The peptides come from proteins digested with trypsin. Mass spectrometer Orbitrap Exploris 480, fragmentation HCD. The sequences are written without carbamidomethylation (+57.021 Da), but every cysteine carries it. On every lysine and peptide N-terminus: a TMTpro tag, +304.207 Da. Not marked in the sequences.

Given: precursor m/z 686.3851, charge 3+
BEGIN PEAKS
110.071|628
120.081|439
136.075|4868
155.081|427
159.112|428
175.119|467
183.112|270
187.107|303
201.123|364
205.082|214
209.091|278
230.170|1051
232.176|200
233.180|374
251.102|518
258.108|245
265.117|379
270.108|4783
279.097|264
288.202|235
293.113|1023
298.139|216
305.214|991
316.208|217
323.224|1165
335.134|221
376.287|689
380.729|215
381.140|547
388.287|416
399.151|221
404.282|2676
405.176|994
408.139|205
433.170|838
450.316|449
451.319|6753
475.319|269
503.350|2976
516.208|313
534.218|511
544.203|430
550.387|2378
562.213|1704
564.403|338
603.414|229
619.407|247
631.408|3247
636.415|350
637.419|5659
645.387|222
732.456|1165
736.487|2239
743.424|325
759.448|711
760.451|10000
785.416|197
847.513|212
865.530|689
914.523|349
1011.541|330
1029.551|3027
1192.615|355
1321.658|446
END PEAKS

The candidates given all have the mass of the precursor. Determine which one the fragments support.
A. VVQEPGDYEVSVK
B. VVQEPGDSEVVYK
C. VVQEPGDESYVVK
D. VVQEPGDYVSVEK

A
b and y ions that find a matching peak: 13 for A, 7 for B, 8 for C and 9 for D.

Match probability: 0.99
Assignments: [(451.319, "y1+"), (550.387, "y2+"), (637.419, "y3+"), (736.487, "y4+"), (865.530, "y5+"), (404.282, "b1+"), (503.350, "b2+"), (631.408, "b3+"), (760.451, "b4+"), (914.523, "b6+"), (1029.551, "b7+"), (1192.615, "b8+"), (1321.658, "b9+"), (619.407, "y3-H2O+"), (847.513, "y5-H2O+"), (743.424, "b4-NH3+"), (1011.541, "b7-H2O+"), (376.287, "a1+"), (603.414, "a3+"), (732.456, "a4+"), (155.081, "internal PG"), (159.112, "internal VS-CO"), (187.107, "internal VS"), (251.102, "internal DY-CO"), (258.108, "internal QE"), (265.117, "internal YE-CO"), (270.108, "internal PGD"), (279.097, "internal DY"), (293.113, "internal YE"), (399.151, "internal EPGD"), (408.139, "internal DYE"), (433.170, "internal PGDY"), (562.213, "internal PGDYE"), (136.075, "immonium Y"), (305.214, "cleaved tag")]